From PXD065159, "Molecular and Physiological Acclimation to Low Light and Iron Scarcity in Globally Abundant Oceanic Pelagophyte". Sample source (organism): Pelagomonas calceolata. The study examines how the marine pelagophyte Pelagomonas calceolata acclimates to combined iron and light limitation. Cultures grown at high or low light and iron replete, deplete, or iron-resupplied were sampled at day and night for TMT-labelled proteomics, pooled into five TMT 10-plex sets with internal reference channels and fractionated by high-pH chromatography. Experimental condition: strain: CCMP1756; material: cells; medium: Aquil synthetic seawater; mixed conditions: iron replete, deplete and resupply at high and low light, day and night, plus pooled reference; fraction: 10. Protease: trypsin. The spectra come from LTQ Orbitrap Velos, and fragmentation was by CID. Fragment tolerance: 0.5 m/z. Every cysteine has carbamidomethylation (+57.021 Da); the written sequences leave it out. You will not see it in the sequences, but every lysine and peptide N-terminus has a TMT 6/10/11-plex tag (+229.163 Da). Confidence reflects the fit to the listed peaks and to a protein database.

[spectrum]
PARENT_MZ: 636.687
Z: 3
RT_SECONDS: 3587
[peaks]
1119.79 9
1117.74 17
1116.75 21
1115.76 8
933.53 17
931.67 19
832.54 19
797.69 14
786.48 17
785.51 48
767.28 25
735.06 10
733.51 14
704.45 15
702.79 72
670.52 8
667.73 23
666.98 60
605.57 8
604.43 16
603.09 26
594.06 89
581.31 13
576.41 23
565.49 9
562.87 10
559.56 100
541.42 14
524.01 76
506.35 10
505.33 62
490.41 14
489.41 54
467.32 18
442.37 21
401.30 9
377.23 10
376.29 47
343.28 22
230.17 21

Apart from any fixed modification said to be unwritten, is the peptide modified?
No, none to report.

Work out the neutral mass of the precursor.
Neutral mass: 1907.039 Da; formula: (m/z − 1.00728) × 3.

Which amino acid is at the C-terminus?
Residue: lysine (K).

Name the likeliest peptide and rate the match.
FSPTGDVLASAGAEK [0.99]

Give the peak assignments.
y1: 376.29
b7^2: 467.32
y2: 505.33
y2 M+1: 506.35
b8^2: 524.01
b9^2: 559.56
y3: 576.41
b10-H2O^2: 594.06
b10^2: 603.09
b12^2: 666.98
b13^2: 702.79
y5: 704.45
b14^2: 767.28
b7: 933.53

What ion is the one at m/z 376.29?
It is y1 at m/z 376.29: the last residue (K), charge 1+.